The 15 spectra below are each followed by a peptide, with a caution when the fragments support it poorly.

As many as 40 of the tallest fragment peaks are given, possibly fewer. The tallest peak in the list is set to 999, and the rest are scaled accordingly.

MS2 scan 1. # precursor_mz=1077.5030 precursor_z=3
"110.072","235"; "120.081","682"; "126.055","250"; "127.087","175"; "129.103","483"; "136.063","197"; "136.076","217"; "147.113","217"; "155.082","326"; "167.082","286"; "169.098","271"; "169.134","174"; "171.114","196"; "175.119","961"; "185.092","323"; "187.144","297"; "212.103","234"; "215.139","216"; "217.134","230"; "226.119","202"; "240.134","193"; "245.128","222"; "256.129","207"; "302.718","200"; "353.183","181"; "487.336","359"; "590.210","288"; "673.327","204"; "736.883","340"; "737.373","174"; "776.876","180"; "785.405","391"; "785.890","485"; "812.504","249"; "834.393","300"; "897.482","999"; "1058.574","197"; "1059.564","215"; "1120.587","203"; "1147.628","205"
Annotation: 120.081 -> F immonium; 127.087 -> a2+; 129.103 -> y1-H2O+; 136.076 -> Y immonium; 147.113 -> y1+; 155.082 -> b2+; 212.103 -> b3+; 487.336 -> y4+; 812.504 -> y7+
Likeliest peptide: GPGSYGIGASSPFGGPVNEDSTESS[Phospho]PLDAIRK picked at isotope +1
Assignment confidence: unlikely
Alternative assignments: GPGSYGIGASSPFGGPVNEDSTES[Phospho]SPLDAIRK picked at isotope +1 (unlikely); GPGSYGIGASS[Phospho]PFGGPVNEDSTESSPLDAIRK picked at isotope +1 (unlikely); GPGSYGIGASSPFGGPVNEDS[Phospho]TESSPLDAIRK picked at isotope +1 (unlikely)

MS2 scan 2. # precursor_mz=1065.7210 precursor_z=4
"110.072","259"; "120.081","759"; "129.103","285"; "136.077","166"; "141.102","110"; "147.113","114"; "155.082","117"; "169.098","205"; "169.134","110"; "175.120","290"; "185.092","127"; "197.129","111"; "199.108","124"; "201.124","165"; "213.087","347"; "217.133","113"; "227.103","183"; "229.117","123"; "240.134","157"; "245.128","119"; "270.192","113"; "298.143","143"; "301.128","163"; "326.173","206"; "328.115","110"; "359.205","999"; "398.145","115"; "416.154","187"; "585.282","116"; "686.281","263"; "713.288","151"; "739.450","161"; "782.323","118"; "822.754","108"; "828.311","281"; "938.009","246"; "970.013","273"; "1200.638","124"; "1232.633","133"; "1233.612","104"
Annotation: 110.072 -> H immonium; 136.077 -> Y immonium; 175.120 -> y1+; 301.128 -> b2+; 326.173 -> internal EVP; 398.145 -> b3-H2O+; 416.154 -> b3+; 713.288 -> b6+; 739.450 -> y7+; 828.311 -> b7+; 938.009 -> y17-CH4SO++; 970.013 -> y17++; 1200.638 -> y22-CH4SO++; 1232.633 -> y22++
Likeliest peptide: HYDPAEDPS[Phospho]DDDEEVPEAIDPNKIDM[Oxidation]DRVDGLSPLPR picked at isotope +2
Assignment confidence: possible

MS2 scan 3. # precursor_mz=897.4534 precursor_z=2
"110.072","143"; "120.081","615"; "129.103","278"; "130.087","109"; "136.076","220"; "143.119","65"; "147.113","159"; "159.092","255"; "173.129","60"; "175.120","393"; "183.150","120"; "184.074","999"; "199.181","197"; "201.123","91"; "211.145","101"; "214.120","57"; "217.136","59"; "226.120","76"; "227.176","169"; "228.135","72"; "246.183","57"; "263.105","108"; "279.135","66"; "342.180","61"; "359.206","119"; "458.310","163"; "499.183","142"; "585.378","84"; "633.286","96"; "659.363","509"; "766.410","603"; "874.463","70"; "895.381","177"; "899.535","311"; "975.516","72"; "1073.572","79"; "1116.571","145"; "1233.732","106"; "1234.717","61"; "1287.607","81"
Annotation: 120.081 -> F immonium; 175.120 -> y1+; 263.105 -> b2+; 458.310 -> y4+; 499.183 -> b4+; 766.410 -> y14++; 895.381 -> b8+; 899.535 -> y8+
Likeliest peptide: FDVDALPDLAQELGIR, carrying a sodium ion in place of a proton (+21.982 Da) at an undetermined site
Assignment confidence: unlikely

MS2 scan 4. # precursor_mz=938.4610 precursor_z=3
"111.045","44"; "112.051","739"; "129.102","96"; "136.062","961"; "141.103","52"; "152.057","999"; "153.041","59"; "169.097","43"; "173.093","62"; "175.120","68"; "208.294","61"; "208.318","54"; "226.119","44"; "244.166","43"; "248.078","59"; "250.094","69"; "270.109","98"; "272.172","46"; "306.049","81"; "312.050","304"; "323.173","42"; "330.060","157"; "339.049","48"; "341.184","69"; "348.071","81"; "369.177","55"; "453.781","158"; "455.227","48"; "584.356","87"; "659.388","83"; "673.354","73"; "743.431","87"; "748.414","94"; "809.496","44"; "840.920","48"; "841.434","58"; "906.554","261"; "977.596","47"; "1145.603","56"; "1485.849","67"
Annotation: 129.102 -> y1-H2O+; 173.093 -> a2+; 244.166 -> y2+; 270.109 -> b3-H2O+; 369.177 -> b4-H2O+; 453.781 -> y8++; 584.356 -> y5+; 659.388 -> y13++; 743.431 -> y15++; 809.496 -> y7+; 906.554 -> y8+; 977.596 -> y9+; 1485.849 -> y15+
Likeliest peptide: EASVASNGGASNTT[Phospho]PAPTAAAPPKPSRPK picked at isotope +1
Assignment confidence: unlikely
Alternative assignments: EASVAS[Phospho]NGGASNTTPAPTAAAPPKPSRPK picked at isotope +1 (unlikely); EAS[Phospho]VASNGGASNTTPAPTAAAPPKPSRPK picked at isotope +1 (unlikely); EASVASNGGAS[Phospho]NTTPAPTAAAPPKPSRPK picked at isotope +1 (unlikely)

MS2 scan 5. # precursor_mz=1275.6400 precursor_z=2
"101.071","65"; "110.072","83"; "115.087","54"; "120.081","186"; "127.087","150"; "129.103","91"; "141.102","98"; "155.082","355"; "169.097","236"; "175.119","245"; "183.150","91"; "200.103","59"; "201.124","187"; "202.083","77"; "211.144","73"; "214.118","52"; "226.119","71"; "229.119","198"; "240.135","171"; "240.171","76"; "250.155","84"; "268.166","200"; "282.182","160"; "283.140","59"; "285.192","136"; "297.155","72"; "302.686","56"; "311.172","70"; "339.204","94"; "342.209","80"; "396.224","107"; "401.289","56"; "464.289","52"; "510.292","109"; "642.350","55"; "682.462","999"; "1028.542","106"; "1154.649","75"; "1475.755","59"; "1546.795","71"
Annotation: 101.071 -> Q immonium; 110.072 -> H immonium; 127.087 -> a2+; 141.102 -> internal PA-CO; 155.082 -> b2+; 169.097 -> internal PA; 175.119 -> y1+; 183.150 -> internal PL-CO; 201.124 -> internal LD-CO; 211.144 -> internal PL; 226.119 -> internal QP; 229.119 -> internal LD; 240.171 -> a3+; 250.155 -> b3-H2O+; 268.166 -> b3+; 282.182 -> internal PAL; 297.155 -> internal QPA; 339.204 -> internal PLQ; 396.224 -> b4+; 401.289 -> y3+; 510.292 -> internal PALLD; 682.462 -> y6+; 1028.542 -> y19-H3PO4++; 1154.649 -> y10+; 1475.755 -> y13-H3PO4+; 1546.795 -> y14-H3PO4+
Likeliest peptide: GPLQPALLDAHS[Phospho]DVEEDPLALLR picked at isotope +1
Assignment confidence: probable

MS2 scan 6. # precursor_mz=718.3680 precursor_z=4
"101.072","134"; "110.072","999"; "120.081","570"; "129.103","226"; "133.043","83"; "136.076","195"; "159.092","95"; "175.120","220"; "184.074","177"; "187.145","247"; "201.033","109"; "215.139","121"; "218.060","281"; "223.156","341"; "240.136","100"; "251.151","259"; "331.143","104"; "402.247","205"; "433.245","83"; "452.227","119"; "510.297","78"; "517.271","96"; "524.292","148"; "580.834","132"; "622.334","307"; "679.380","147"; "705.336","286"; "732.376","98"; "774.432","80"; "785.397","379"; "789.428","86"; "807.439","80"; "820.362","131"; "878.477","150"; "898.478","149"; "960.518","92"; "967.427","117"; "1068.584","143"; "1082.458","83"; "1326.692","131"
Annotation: 101.072 -> Q immonium; 110.072 -> H immonium; 120.081 -> F immonium; 175.120 -> y1+; 187.145 -> internal LT-CO; 215.139 -> internal LT; 223.156 -> a2+; 251.151 -> b2+; 402.247 -> y3+; 433.245 -> b12+++; 517.271 -> y4+; 524.292 -> b10++; 580.834 -> b11++; 705.336 -> y6+; 820.362 -> y7+; 967.427 -> y8+; 1082.458 -> y9+
Likeliest peptide: HIVVVTHGGFLHFLTQDFDGMDLNR picked at isotope +2
Assignment confidence: probable

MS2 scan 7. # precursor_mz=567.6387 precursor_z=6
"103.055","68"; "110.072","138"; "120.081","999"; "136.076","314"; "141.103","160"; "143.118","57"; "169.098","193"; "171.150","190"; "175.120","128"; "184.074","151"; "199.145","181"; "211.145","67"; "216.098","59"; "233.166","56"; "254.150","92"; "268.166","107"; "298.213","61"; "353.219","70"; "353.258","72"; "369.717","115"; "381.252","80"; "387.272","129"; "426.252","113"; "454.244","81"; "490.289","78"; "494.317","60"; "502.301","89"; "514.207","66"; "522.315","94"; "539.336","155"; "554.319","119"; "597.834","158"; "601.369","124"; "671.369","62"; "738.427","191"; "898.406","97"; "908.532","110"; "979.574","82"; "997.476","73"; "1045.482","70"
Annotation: 110.072 -> H immonium; 120.081 -> F immonium; 136.076 -> Y immonium; 141.103 -> internal PA-CO; 169.098 -> internal PA; 171.150 -> a2+; 175.120 -> y1+; 199.145 -> b2+; 211.145 -> internal LP; 216.098 -> internal SGA; 298.213 -> b3+; 369.717 -> y6++; 381.252 -> internal VLPA; 387.272 -> y3+; 490.289 -> y9++; 502.301 -> y4+; 514.207 -> internal HNFD; 554.319 -> y11++; 597.834 -> y12++; 601.369 -> y5+; 671.369 -> y13++; 738.427 -> y6+; 908.532 -> y8+; 979.574 -> y9+
Likeliest peptide: VVVATYFGDIVHNFDVLPAFSGAAGLHVDLVR picked at isotope +2
Assignment confidence: likely
Alternative assignments: VVVATYFGDIVHN[Deamidated]FDVLPAFSGAAGLHVDLVR picked at isotope +1 (unlikely)

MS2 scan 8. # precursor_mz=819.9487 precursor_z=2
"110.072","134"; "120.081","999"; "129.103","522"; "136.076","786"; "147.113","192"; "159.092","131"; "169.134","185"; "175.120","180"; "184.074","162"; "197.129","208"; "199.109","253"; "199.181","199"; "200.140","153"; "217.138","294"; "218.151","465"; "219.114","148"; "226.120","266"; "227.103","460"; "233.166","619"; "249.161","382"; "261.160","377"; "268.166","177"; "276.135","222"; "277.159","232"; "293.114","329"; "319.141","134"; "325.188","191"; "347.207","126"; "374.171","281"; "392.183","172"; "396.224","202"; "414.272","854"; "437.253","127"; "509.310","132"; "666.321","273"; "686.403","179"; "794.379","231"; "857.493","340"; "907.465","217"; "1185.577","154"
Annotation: 129.103 -> y1-H2O+; 136.076 -> Y immonium; 147.113 -> y1+; 200.140 -> y2-H2O+; 218.151 -> y2+; 249.161 -> a2+; 277.159 -> b2+; 325.188 -> internal PQV; 374.171 -> internal YEV-H2O; 392.183 -> internal YEV; 396.224 -> internal PQVA; 509.310 -> internal PQVAL; 857.493 -> y8+
Likeliest peptide: LYYEVIPQVALMAK picked at isotope +1
Assignment confidence: possible

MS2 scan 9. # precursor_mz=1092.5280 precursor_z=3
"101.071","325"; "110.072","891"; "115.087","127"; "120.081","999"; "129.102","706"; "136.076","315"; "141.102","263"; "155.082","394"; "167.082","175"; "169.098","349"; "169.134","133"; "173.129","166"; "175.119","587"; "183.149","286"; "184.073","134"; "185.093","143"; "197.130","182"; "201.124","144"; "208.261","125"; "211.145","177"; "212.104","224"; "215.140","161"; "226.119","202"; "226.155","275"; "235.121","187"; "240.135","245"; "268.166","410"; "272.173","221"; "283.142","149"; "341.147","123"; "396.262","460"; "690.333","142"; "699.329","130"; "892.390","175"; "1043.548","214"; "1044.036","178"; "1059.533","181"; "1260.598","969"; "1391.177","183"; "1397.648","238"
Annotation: none
Likeliest peptide: no peptide assigned

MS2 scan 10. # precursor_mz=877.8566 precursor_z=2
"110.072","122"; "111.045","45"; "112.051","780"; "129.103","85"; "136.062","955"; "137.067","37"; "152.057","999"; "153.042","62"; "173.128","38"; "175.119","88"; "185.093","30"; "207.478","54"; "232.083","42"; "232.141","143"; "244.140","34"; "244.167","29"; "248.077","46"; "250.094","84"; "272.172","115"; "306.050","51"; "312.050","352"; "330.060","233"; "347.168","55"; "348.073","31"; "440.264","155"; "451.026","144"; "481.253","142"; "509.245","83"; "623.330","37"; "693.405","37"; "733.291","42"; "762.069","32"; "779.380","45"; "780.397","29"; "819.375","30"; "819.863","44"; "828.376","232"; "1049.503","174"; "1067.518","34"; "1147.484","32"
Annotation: 175.119 -> y1+; 232.141 -> y2+; 347.168 -> y3+; 693.405 -> b6+; 733.291 -> y7-H3PO4+; 828.376 -> precursor-H3PO4++
Likeliest peptide: RKPPVDDDMAS[Phospho]DDGR picked at isotope +1
Assignment confidence: possible

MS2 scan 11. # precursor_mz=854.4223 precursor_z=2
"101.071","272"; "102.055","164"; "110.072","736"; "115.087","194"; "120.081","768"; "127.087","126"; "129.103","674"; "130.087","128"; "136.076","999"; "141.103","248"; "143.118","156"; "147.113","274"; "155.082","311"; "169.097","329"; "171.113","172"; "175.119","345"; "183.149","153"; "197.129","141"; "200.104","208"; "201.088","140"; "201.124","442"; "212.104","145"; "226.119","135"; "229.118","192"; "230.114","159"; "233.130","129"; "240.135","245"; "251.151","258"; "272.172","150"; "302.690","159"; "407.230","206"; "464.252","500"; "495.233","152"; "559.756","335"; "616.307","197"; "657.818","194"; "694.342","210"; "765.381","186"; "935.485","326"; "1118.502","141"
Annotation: 101.071 -> a1+; 129.103 -> y1-H2O+; 130.087 -> y1-NH3+; 147.113 -> y1+; 200.104 -> b2+; 694.342 -> y6+; 765.381 -> y7+
Likeliest peptide: QAVSDADAAIALIGPS[Phospho]K picked at isotope +1
Assignment confidence: unlikely
Alternative assignments: GS[Phospho]APPRNVGAPPTGPPR (unlikely)

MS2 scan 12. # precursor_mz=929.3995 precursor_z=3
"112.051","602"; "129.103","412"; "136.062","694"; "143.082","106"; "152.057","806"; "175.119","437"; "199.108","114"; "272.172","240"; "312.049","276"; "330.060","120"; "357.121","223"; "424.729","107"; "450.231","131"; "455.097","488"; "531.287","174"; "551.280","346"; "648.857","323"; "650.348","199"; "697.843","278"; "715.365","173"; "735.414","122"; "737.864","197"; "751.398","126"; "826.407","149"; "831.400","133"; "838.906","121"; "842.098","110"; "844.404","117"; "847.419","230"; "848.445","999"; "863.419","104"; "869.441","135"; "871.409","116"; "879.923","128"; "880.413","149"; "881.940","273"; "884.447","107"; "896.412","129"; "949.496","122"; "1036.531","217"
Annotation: 175.119 -> y1+; 424.729 -> y8++; 450.231 -> y4+; 551.280 -> y5+; 650.348 -> y6+; 715.365 -> b7+; 737.864 -> y16-H3PO4++; 751.398 -> y7+; 826.407 -> b8-H2O+; 844.404 -> b8+; 848.445 -> y8+; 896.412 -> precursor-H3PO4+++; 949.496 -> y9+; 1036.531 -> y10+
Likeliest peptide: TKDGAEIETST[Phospho]PGGS[Phospho]GTSTPTVTSSTR picked at isotope +1
Assignment confidence: unlikely
Alternative assignments: TKDGAEIETST[Phospho]PGGSGT[Phospho]STPTVTSSTR picked at isotope +1 (unlikely); TKDGAEIETS[Phospho]TPGGS[Phospho]GTSTPTVTSSTR picked at isotope +1 (unlikely); TKDGAEIET[Phospho]STPGGS[Phospho]GTSTPTVTSSTR picked at isotope +1 (unlikely)

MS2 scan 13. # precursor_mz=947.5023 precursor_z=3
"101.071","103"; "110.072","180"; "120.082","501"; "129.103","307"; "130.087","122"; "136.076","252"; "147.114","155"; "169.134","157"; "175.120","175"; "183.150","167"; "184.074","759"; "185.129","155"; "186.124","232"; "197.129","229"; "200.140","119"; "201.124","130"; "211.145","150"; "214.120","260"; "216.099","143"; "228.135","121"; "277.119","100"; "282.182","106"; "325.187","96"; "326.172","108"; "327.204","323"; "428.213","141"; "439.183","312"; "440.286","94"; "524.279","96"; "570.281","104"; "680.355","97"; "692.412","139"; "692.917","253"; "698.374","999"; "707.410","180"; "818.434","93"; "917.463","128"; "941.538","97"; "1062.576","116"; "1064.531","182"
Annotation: 101.071 -> Q immonium; 120.082 -> F immonium; 136.076 -> Y immonium; 175.120 -> y1+; 216.099 -> b2+; 917.463 -> y8+; 1064.531 -> y9+
Likeliest peptide: SQSGDAGKLINILSNYLFENSEGIIR picked at isotope +2
Assignment confidence: possible

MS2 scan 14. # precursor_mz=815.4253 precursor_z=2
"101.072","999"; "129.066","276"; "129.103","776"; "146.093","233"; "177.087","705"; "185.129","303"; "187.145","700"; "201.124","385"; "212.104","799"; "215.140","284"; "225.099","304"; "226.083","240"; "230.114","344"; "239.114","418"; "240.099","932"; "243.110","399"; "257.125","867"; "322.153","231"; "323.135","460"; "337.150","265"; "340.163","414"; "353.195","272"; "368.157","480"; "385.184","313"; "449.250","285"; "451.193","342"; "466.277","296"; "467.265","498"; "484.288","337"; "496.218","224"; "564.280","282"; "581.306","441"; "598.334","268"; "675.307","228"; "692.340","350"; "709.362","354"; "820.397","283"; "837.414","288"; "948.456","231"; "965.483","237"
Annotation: 101.072 -> a1+; 177.087 -> y2+; 225.099 -> b2-H2O+; 226.083 -> b2-NH3+; 243.110 -> b2+; 353.195 -> b3-H2O+; 385.184 -> internal QQQ; 466.277 -> b4-H2O+; 467.265 -> b4-NH3+; 484.288 -> b4+; 581.306 -> b5-NH3+; 598.334 -> b5+; 709.362 -> b6-NH3+; 837.414 -> b7-NH3+; 965.483 -> b8-NH3+
Likeliest peptide: QNKLNQQQQQTISA picked at isotope +1
Assignment confidence: probable

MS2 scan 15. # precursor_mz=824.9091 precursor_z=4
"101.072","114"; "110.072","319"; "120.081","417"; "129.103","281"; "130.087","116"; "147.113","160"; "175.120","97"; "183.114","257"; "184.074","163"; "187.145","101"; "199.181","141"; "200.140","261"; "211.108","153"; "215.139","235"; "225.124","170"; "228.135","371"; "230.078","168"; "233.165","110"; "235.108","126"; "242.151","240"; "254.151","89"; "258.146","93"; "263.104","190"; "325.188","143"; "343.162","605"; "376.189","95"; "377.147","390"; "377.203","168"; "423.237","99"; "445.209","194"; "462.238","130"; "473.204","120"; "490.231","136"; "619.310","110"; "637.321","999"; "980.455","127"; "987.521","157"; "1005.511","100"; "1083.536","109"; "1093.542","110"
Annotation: 101.072 -> Q immonium; 110.072 -> H immonium; 120.081 -> F immonium; 129.103 -> y1-H2O+; 130.087 -> y1-NH3+; 147.113 -> y1+; 200.140 -> a2+; 211.108 -> b2-NH3+; 228.135 -> b2+; 230.078 -> internal ND; 235.108 -> internal DF-CO; 242.151 -> internal IQ; 258.146 -> y2-H2O+; 263.104 -> internal DF; 343.162 -> b3+; 376.189 -> internal DFI; 377.147 -> internal NDF; 377.203 -> y3+; 462.238 -> a4+; 473.204 -> b4-NH3+; 490.231 -> b4+; 619.310 -> y5-H2O+; 637.321 -> y5+; 980.455 -> y8+; 1093.542 -> y9+
Likeliest peptide: INDFIQVSDVEGLEHGAQLHLVEDPYTEK picked at isotope +1
Assignment confidence: likely
Alternative assignments: INDFIQVSDVEGLEHGAQ[Deamidated]LHLVEDPYTEK (unlikely)

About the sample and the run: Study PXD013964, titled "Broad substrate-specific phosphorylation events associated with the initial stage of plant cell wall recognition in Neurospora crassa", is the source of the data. The sample is from Neurospora crassa. The digest was prepared with trypsin. Run on Q Exactive.